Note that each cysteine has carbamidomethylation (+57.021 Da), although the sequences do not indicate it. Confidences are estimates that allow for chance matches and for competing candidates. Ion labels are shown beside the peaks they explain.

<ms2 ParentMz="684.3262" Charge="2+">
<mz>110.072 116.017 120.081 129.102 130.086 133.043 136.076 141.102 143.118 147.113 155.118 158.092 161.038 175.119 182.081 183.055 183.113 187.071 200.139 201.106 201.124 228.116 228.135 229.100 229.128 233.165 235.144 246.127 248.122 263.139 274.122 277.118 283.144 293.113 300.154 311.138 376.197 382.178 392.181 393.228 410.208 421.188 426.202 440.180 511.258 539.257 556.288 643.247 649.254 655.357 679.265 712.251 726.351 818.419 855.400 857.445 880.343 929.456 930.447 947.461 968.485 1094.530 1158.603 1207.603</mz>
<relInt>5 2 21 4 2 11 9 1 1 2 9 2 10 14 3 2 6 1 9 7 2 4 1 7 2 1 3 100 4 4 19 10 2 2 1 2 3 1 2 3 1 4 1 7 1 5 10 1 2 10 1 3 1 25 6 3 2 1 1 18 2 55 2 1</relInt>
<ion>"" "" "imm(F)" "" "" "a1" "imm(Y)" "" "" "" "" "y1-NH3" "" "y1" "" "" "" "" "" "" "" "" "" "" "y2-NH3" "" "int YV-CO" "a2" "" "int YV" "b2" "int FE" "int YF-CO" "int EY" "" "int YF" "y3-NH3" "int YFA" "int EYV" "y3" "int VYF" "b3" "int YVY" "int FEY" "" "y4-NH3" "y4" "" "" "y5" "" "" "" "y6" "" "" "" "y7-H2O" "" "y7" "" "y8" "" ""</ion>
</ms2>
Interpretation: CIFEYVYFAR [confident, 99%]
Formula: C66H90N14O16S; Matched intensity: 75%; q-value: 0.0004; Peptide ends: one end was not made by the enzyme

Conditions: Species in the dataset: Spodoptera frugiperda and Trichoplusia ni. Sample details: strain: Sf21; material: cells; extract: tryptic peptides, high pH reversed-phase prefractionated; method: MaxQuant Andromeda peak list, HCD FTMS. Enzyme used for proteolysis: trypsin. Peaks come from MaxQuant's processed lists, in which most multiply charged fragments are given as 1+.